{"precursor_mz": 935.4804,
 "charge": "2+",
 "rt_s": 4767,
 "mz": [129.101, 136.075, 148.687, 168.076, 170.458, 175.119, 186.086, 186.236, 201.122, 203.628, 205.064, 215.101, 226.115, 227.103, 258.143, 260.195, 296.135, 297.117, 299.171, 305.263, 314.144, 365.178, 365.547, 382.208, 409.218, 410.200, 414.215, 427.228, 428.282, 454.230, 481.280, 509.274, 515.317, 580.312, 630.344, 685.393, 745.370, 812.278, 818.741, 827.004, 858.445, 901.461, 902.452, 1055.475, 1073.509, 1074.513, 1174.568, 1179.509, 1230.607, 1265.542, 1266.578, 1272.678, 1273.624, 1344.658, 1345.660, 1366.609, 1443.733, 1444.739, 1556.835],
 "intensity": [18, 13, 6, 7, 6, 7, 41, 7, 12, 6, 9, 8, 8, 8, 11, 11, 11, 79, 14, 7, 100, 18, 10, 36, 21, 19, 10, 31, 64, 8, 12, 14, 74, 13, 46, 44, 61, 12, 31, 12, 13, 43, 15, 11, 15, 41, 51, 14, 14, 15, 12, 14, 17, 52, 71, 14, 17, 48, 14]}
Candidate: QGQIVAVTGDGVN(deam)DSPALK
Chance of being right: 99%
Other candidates: none found
Modifications: deamidation on N13 | Chemical formula: C79H132N22O30 | Calculated monoisotopic mass: 1868.9480 Da | Precursor error: -0.9 ppm | Matched intensity: 61% | Bonds covered: 12 of 18 | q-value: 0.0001 | Precursor neutral mass: 1868.946 Da
Labelled peaks:
| m/z | ion |
|---|---|
| 314.144 | b3 |
| 297.117 | b3-NH3 |
| 515.317 | y5 |
| 1345.660 | y14 iso1 |
| 428.282 | y4 |
| 745.370 | y7 |
| 1344.658 | y14 |
| 630.344 | y6 |
| 901.461 | y9 |
| 186.086 | b2 |
| 427.228 | b4 |
| 409.218 | b4-H2O |
| 410.200 | b4-NH3 |
| 129.101 | y1-H2O |
| 1443.733 | y15 |
| 1273.624 | y13 |
| 1073.509 | y11 |
| 299.171 | int(GQI) |
| 509.274 | b5-NH3 |
| 580.312 | b6-NH3 |
| 201.122 | int(VT) |
| 258.143 | int(VTG) |
| 296.135 | b3-H2O |
| 260.195 | y2 |
| 215.101 | int(VN(deam)) |
| 168.076 | b2-H2O |

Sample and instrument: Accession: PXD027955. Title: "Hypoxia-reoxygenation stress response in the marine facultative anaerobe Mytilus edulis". The analysed material came from Mytilus edulis. Sample conditions: material: digestive gland mitochondria; extract: phosphoprotein enrichment; treatment: normoxic control. Digestion protease: trypsin. The instrument was Q Exactive.